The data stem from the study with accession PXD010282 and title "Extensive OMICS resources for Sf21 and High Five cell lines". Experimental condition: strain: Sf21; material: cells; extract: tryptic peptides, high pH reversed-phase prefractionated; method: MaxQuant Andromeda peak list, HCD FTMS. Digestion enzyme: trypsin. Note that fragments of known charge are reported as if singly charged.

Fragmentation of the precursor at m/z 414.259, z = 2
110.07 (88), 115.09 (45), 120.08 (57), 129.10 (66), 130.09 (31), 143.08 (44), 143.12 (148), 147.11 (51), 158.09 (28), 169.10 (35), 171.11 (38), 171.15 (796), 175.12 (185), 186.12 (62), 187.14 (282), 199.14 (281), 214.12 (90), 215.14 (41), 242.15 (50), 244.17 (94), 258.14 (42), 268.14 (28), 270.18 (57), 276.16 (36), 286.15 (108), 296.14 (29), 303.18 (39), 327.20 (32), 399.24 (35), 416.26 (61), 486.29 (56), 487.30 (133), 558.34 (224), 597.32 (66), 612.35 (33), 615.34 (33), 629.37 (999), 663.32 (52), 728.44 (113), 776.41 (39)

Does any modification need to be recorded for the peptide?
Nope.

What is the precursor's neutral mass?
Multiplying (m/z − 1.00728) by 2 gives a neutral mass of 826.503 Da.

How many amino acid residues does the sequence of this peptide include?
8 residues in total.

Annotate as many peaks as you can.
y1 175.12; y2 303.18; y3 416.26; y4 487.30; y5 558.34; y6 629.37; y7 728.44; b2 199.14; b3 270.18; y1-NH3 158.09; y2-NH3 286.15; y3-NH3 399.24; y6-NH3 612.35; a2 171.15; internal AA-CO 115.09; internal AA 143.08; internal VA-CO 143.12; internal VA 171.11; internal AAA 214.12; internal LQ 242.15; internal AAAL 327.20

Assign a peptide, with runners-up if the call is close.
VVAAALQR - confident

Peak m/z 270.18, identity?
That peak, m/z 270.18, is b3: the first 3 residues (VVA), charge 1+.

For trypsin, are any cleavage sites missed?
Zero missed sites.

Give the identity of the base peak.
The peak at m/z 629.37 is y6: the last 6 residues (AAALQR), charge 1+.

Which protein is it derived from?
tryptophan--tRNA ligase (LOC126910655, A0A9R0DLN8, Spodoptera frugiperda), residues 320 to 327 (shared; other genes: 2).